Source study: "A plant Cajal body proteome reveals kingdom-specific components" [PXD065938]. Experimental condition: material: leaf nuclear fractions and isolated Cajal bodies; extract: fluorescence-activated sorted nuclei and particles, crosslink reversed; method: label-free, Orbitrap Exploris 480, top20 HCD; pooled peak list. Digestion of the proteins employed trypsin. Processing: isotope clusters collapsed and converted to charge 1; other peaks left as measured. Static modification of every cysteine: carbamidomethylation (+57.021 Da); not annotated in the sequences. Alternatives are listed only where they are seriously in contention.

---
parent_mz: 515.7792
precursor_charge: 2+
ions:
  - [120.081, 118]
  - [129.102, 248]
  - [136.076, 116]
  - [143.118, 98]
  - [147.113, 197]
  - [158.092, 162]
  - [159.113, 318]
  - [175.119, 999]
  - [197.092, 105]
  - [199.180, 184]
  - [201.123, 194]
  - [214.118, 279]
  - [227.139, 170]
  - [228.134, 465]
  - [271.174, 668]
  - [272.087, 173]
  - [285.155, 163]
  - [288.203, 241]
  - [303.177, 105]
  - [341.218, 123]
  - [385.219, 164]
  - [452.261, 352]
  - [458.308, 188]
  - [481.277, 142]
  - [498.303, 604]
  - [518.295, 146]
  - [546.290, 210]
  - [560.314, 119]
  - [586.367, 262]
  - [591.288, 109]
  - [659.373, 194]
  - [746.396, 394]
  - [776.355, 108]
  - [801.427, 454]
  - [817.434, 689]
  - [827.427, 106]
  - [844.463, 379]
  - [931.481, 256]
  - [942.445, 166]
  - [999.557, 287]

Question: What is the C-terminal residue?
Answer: Arginine, symbol R.

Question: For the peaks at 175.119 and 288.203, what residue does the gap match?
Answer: A gap of 113.084 fits leucine or isoleucine (L/I), residue mass 113.084.

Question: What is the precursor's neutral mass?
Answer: Taking the proton mass 1.00728 off the m/z and then multiplying by 2 gives 1029.544 Da.

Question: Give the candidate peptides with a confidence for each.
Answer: VNACQGILR (confidence 0.99)

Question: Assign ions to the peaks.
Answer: y1 +R = 175.119; y2 +L = 288.203; y4 +GI = 458.308; y5 +Q = 586.367; y6 +C = 746.396; y7 +A = 817.434; y8 +N = 931.481; b2 +VN = 214.118; b3 +A = 285.155; y1-17 = 158.092; y2-17 = 271.174; b2-17 = 197.092

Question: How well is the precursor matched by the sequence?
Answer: A theoretical m/z of 515.7768 puts the error at +4.7 ppm.

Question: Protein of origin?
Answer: WD repeat-containing protein 82 isoform X1 (LOC104228410, A0A1U7WWW8, Nicotiana sylvestris), residues 146 to 154 (shared; other genes: 2).